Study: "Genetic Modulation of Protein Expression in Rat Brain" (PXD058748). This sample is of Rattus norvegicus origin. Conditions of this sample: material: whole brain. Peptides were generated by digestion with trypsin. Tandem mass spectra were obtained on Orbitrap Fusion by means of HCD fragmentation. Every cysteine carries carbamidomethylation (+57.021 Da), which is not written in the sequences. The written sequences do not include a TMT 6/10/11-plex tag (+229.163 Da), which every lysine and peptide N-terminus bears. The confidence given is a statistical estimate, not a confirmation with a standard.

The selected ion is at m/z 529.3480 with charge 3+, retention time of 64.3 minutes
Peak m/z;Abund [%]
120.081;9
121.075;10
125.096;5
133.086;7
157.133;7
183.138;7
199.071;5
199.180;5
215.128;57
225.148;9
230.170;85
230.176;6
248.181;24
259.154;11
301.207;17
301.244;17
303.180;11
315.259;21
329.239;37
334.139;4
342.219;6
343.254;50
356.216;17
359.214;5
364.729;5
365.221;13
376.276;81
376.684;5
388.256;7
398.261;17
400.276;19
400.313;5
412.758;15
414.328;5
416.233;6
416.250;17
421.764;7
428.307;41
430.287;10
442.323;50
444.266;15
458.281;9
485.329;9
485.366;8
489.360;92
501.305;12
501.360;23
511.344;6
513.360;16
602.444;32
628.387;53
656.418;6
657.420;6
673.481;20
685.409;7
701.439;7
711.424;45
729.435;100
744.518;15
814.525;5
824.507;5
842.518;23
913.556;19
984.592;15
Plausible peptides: {"VALDTLAALLK": 0.99}
Modifications: only the fixed ones
Bonds covered: 10 of 10
Protein: Cytosolic carboxypeptidase 1 (Agtpbp1, A6KAI4)
Residues: 222-232
Measured neutral mass: 1585.022 Da
Order taken from the database: none
Identified fragments:
tag ion	230.170
a1	301.244
b1	329.239
y1	376.276
b2	400.276
a3	485.366
y2	489.360
b3	513.360
y3	602.444
b4	628.387
y4	673.481
a5	701.439
b5-H2O	711.424
b5	729.435
y5	744.518
a6	814.525
b6-H2O	824.507
b6	842.518
b7	913.556
b8	984.592